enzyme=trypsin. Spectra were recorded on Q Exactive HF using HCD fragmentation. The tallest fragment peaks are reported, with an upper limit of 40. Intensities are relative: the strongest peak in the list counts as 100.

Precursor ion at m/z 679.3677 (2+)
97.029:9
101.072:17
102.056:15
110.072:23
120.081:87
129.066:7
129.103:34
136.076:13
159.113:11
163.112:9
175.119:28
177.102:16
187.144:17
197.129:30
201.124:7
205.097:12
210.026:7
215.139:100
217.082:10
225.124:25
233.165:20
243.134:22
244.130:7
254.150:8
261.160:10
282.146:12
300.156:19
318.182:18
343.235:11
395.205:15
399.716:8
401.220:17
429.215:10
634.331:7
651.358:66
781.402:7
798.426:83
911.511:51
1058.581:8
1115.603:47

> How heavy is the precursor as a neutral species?
It is 1356.721 Da, since (m/z − 1.00728) × 2 gives that value.

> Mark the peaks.
y1+ at 175.12 | y5+ at 651.36 | y6+ at 798.43 | y6++ at 399.72 | y7+ at 911.51 | y8+ at 1058.58 | y9+ at 1115.60 | b2+ at 243.13 | b3+ at 300.16 | y5-NH3+ at 634.33 | y6-NH3+ at 781.40 | b2-H2O+ at 225.12 | b3-H2O+ at 282.15 | b4-H2O+ at 429.22 | a1+ at 102.06 | a2+ at 215.14 | internal GF-CO at 177.10 | internal GF at 205.10 | internal FL-CO at 233.17 | internal FL at 261.16 | internal IGF at 318.18 | imm. Q at 101.07 | imm. F at 120.08 | imm. Y at 136.08

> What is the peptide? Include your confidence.
EIGFLFGQYKR [99%]

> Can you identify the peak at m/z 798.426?
The m/z 798.426 peak is y6+, meaning the last 6 residues (FGQYKR), charge 1+.

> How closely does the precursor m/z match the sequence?
Since the calculated m/z is 679.3668, the error works out to +1.3 ppm.

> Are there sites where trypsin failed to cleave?
1 altogether: after K10.